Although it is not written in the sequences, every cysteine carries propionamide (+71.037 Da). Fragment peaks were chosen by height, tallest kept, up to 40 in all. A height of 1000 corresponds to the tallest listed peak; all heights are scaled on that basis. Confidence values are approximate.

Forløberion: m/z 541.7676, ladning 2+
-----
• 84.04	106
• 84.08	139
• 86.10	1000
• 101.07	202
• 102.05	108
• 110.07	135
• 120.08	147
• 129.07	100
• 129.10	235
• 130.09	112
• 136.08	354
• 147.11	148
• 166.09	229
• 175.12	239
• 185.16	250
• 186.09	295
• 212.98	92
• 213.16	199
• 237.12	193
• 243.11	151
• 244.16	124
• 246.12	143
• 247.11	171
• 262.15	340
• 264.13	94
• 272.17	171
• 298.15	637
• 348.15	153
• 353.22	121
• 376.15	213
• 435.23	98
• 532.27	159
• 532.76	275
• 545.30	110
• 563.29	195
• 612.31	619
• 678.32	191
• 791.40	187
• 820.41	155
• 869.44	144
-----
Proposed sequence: QYLDQYPR
Chance of being right: 99%
Other possibilities: n/a
Modifications: none | Intensity explained: 36% | Bonds covered: 6 of 7 | From protein: Zona occludens protein 1 (TJP1, A0AAA9S4Y0) | Position in protein: 1275-1282 | Protein's organism: Bos taurus
Explained peaks:
86.10	immonium L/I
136.08	immonium Y
532.76	precursor-H2O++
175.12	y1+
101.07	a1+
563.29	y4+
678.32	y5+
791.40	y6+
272.17	y2+
84.04	immonium Q-NH3
435.23	y3+
264.13	a2+

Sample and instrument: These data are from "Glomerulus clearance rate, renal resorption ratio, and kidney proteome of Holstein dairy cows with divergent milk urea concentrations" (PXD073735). The sample was sourced from Bos taurus. Sample details: strain: German Holstein; material: kidney cortex and medulla; medium: total mixed ration, 15% crude protein. The sample was digested using trypsin. Spectra from Q Exactive HF.